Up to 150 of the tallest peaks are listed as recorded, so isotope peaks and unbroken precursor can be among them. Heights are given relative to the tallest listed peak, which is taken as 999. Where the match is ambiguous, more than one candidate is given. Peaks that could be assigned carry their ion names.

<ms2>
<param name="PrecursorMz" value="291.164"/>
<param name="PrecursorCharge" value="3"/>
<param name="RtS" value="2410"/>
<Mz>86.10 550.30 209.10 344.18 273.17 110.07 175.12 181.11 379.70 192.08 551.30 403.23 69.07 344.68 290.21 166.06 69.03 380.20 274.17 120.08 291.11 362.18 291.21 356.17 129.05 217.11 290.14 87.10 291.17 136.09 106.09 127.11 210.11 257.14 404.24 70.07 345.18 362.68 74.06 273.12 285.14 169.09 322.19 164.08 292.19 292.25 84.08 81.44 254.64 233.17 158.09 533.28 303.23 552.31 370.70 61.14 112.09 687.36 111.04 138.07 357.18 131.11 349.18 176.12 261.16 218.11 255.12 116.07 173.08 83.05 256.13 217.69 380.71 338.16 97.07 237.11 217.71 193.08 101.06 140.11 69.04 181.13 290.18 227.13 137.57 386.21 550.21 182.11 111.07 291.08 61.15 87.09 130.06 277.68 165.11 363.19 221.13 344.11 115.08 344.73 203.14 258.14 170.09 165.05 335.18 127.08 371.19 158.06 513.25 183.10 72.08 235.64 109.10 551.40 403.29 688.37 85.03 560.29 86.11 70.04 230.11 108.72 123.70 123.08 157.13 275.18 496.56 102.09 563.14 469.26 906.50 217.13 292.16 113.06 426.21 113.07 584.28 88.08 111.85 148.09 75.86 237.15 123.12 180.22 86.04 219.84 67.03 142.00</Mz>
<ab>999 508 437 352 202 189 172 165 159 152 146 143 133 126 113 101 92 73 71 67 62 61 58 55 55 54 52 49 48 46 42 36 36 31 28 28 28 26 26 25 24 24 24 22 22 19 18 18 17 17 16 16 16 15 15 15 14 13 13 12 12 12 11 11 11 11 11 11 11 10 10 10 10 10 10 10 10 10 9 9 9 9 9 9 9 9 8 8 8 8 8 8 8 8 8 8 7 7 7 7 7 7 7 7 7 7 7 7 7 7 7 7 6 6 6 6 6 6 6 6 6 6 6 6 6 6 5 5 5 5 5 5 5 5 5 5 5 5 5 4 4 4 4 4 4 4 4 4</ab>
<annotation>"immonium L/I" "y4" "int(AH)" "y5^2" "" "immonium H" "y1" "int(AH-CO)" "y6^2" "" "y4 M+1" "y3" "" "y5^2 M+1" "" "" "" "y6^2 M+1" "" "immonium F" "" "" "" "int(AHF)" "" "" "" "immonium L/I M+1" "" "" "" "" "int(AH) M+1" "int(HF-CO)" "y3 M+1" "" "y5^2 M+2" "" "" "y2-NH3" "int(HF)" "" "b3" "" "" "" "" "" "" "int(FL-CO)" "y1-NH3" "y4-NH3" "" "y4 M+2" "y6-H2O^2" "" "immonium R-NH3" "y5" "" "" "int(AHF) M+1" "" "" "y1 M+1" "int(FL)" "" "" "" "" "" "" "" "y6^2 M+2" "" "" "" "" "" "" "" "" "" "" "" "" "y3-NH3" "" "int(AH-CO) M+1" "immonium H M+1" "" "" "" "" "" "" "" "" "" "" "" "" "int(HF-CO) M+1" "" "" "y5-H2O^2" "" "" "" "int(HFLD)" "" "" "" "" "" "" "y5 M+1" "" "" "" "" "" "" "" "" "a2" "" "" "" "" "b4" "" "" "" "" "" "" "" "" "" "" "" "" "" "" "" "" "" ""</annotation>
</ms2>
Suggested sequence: IAHFLDR [0.99]
Elemental formula: C40H62N12O10
Calculated mass: 870.4712 Da
Share of listed intensity explained: 65%
Protein match: Eukaryotic translation initiation factor 3 subunit E (EIF3E, P60228)
Protein's organism: Homo sapiens
Precursor neutral mass: 870.470 Da
Residues whose order the peaks leave open: L5-D6

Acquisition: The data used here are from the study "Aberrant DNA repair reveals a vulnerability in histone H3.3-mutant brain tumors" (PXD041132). The origin of the sample is Homo sapiens. The sample: strain: U2OS; material: cells (histone gel bands from total extract). Digestion: trypsin. Peptides were fragmented with HCD and the spectra were recorded on Q Exactive HF.